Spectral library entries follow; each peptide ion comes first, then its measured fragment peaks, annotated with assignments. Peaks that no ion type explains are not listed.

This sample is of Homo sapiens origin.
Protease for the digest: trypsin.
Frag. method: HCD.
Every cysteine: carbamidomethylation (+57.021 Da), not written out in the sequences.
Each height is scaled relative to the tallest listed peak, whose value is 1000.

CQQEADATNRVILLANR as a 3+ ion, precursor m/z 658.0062
- 101.0715 | 97 (imm. Q);
- 102.0550 | 58 (imm. E);
- 133.0431 | 565 (a1);
- 158.0929 | 68 (y1-NH3);
- 175.1194 | 308 (y1);
- 240.0978 | 135 (internal-QE-H2O);
- 258.1087 | 88 (internal-QE);
- 271.0853 | 81 (b2-H2O);
- 272.0694 | 208 (b2-NH3);
- 272.1331 | 70 (y2-NH3);
- 289.0966 | 387 (b2);
- 343.1719 | 62 (y3-NH3);
- 360.1993 | 131 (y3);
- 417.1545 | 87 (b3);
- 473.2833 | 144 (y4);
- 585.3630 | 71 (y10 2+);
- 585.8596 | 82 (y10 2+ iso1);
- 586.3671 | 237 (y5);
- 612.3712 | 59 (y11-NH3 2+);
- 620.8784 | 1000 (y11 2+);
- 678.3929 | 301 (y12 2+);
- 699.4517 | 192 (y6);
- 705.3983 | 53 (y13-NH3 2+);
- 713.9111 | 543 (y13 2+);
- 769.4292 | 95 (y14-H2O 2+);
- 769.9246 | 103 (y14-NH3 2+);
- 778.4321 | 572 (y14 2+);
- 798.5201 | 140 (y7);
- 833.4574 | 170 (y15-H2O 2+);
- 833.9500 | 415 (y15-NH3 2+);
- 842.4615 | 571 (y15 2+);
- 897.9788 | 251 (y16-NH3 2+);
- 1051.6349 | 56 (y9-NH3)
Confidence: secure

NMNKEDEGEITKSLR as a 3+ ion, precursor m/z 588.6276
- 102.0554 | 287 (imm. E);
- 104.0532 | 125 (imm. M);
- 159.0764 | 56 (internal-EG-CO);
- 175.1191 | 354 (y1);
- 187.0709 | 124 (internal-EG);
- 187.1437 | 62 (internal-IT-CO);
- 201.1234 | 74 (internal-SL);
- 215.1388 | 109 (internal-IT);
- 217.0815 | 64 (internal-ED-CO);
- 218.0956 | 309 (a2);
- 229.0641 | 88 (b2-NH3);
- 230.1498 | 88 (internal-TK);
- 243.1477 | 74 (internal-NK);
- 245.0767 | 95 (internal-ED);
- 246.0911 | 192 (b2);
- 288.2021 | 87 (y2);
- 302.6932 | 121 (y5 2+);
- 359.2352 | 122 (y6 2+);
- 375.2349 | 472 (y3);
- 452.2662 | 115 (y8 2+);
- 503.3303 | 432 (y4);
- 506.9298 | 59 (y13 3+);
- 507.7851 | 72 (y9-H2O 2+);
- 516.7891 | 96 (y9 2+);
- 574.3016 | 102 (y10 2+);
- 582.9495 | 94 (precursor-NH3 3+);
- 604.3780 | 1000 (y5);
- 629.8156 | 54 (y11-H2O 2+);
- 630.3171 | 74 (y11-H2O 2+ iso1);
- 638.8240 | 131 (y11 2+);
- 702.8720 | 166 (y12 2+);
- 717.4628 | 377 (y6);
- 759.8937 | 158 (y13 2+);
- 846.5084 | 102 (y7);
- 903.5258 | 243 (y8);
- 1030.3789 | 59 (b9-NH3);
- 1032.5723 | 128 (y9);
- 1047.4012 | 78 (b9);
- 1147.5947 | 168 (y10);
- 1276.6383 | 164 (y11)
Confidence: secure